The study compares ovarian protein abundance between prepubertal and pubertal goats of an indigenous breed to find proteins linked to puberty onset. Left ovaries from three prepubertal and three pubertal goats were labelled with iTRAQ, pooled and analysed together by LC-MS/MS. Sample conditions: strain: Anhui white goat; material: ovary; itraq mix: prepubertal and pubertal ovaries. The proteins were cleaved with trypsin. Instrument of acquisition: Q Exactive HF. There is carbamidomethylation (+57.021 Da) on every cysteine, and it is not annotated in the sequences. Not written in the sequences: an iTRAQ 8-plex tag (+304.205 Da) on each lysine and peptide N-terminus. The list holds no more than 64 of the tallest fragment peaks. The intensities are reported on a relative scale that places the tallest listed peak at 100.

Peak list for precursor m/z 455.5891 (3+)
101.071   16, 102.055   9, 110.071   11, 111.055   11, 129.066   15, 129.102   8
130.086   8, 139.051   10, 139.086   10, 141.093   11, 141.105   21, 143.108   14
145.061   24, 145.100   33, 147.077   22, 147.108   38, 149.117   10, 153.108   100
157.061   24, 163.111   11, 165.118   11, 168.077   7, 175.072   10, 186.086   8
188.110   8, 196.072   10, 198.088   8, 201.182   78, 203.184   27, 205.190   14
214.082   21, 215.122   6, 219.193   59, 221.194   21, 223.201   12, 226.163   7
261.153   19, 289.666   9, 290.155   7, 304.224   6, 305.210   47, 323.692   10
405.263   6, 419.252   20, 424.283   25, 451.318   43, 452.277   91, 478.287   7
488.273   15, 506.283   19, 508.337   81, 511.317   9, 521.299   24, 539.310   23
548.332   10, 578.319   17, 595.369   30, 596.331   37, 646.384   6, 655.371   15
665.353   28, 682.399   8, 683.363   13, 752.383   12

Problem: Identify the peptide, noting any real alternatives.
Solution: FSGSSSGK
Confidence in the match: high

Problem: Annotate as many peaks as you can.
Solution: 451.318: y1, 226.163: y1++, 508.337: y2, 595.369: y3, 682.399: y4, 452.277: b1, 539.310: b2, 596.331: b3, 683.363: b4, 521.299: b2-H2O, 578.319: b3-H2O, 665.353: b4-H2O, 752.383: b5-H2O, 424.283: a1, 511.317: a2, 655.371: a4, 305.210: whole tag

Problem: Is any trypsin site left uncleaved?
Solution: No.

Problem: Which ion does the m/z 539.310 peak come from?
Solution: The peak at m/z 539.310 is the ion b2, which here means the first 2 residues (FS), charge 1+.

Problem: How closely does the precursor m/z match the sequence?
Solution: Using the theoretical m/z of 455.5925, one obtains an error of -7.5 ppm.

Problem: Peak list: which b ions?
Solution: b1, b2, b3 and b4.